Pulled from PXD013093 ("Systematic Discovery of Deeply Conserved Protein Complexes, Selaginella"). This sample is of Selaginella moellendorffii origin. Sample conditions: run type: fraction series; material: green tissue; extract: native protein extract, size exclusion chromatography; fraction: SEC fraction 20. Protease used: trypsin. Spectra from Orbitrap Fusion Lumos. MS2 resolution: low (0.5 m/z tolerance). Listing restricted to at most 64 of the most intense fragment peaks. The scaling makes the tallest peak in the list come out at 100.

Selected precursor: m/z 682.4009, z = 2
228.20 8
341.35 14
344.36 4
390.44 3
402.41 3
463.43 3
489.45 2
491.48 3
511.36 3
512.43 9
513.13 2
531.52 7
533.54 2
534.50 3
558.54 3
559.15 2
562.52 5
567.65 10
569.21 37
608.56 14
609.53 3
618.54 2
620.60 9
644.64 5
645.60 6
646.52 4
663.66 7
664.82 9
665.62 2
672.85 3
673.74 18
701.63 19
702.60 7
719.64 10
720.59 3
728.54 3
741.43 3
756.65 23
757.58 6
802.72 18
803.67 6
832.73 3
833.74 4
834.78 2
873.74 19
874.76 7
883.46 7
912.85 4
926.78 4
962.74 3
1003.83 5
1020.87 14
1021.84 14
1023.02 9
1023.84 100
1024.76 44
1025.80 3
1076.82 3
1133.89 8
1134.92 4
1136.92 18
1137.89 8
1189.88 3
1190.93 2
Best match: VQLPGLPEELIR
ID confidence: 0.99
PTMs: none | Theoretical neutral mass: 1362.7871 Da | Share of listed intensity explained: 53% | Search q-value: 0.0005
Annotated peaks:
  228.20 b2
  341.35 b3
  512.43 y9++ or y4-H2O
  569.21 y10++
  608.56 b6
  609.53 b6 isotope
  673.74 precursor-H2O++
  756.65 y6
  757.58 y6 isotope
  926.78 y8
  1023.84 y9
  1024.76 y9 isotope
  1076.82 b10
  1136.92 y10
  1137.89 y10 isotope
  1189.88 b11
  1190.93 b11 isotope